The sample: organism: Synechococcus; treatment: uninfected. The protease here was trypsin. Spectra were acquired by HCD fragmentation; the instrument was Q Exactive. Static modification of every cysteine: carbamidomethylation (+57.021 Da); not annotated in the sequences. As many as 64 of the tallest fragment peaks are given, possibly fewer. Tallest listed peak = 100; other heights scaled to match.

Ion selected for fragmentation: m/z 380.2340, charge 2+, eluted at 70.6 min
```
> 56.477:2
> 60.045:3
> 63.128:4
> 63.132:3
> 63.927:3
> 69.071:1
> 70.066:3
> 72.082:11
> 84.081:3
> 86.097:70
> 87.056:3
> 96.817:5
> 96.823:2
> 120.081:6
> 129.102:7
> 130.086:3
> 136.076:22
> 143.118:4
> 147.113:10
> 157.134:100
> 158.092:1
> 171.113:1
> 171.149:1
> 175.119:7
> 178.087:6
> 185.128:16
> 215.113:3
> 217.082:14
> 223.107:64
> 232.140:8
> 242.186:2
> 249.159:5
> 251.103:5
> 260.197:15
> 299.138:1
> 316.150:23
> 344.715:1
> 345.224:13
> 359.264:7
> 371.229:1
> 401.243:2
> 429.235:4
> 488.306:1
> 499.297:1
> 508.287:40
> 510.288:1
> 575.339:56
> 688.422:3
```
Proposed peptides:
1. AISEVLK	0.99
Elemental formula: C34H62N8O11; Calculated mass: 758.4538 Da; Share of listed intensity explained: 62%; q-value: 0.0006; Neutral mass: 758.453 Da; Order taken from the database: none
Fragment annotation:
Imm-S	60.045
Imm-V	72.082
Imm-K-NH3	84.081
Imm-L/I	86.097
y1-H2O	129.102
y1-NH3	130.086
y1	147.113
a2	157.134
b2	185.128
internal-SE	217.082
y2-H2O	242.186
y2	260.197
internal-SEV	316.150
y6++	344.715
y3	359.264
parent-H2O++	371.229
internal-ISEV	429.235
y4	488.306
y5	575.339
y6	688.422